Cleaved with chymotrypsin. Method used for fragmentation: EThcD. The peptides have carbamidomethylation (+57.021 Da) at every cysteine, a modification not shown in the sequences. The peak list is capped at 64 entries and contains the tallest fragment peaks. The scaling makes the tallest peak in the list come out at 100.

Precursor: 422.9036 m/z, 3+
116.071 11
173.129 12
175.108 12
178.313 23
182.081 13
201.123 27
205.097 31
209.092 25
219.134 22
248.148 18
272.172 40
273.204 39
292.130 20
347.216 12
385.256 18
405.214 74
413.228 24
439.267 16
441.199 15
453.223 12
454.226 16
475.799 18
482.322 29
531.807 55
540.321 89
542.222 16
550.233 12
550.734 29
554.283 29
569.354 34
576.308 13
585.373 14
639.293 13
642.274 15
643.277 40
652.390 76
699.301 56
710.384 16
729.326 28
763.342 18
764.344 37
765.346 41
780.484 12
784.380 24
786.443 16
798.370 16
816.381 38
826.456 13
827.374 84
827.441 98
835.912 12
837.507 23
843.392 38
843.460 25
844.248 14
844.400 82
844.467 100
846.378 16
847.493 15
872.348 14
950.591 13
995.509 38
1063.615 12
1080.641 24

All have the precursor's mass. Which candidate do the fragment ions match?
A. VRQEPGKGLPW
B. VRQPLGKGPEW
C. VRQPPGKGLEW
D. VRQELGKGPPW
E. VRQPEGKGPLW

Candidate C, VRQPPGKGLEW. Totals of matched b, y, c and z ions: 6 for A, 8 for B, 11 for C, 6 for D and 6 for E.

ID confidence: 99%
Peak annotations: 205.097 y1+, 273.204 c2+, 475.799 c9++, 531.807 b10++, 540.321 c10++, 576.308 z10++, 652.390 c6+, 780.484 c7+, 837.507 c8+, 950.591 c9+, 995.509 z9+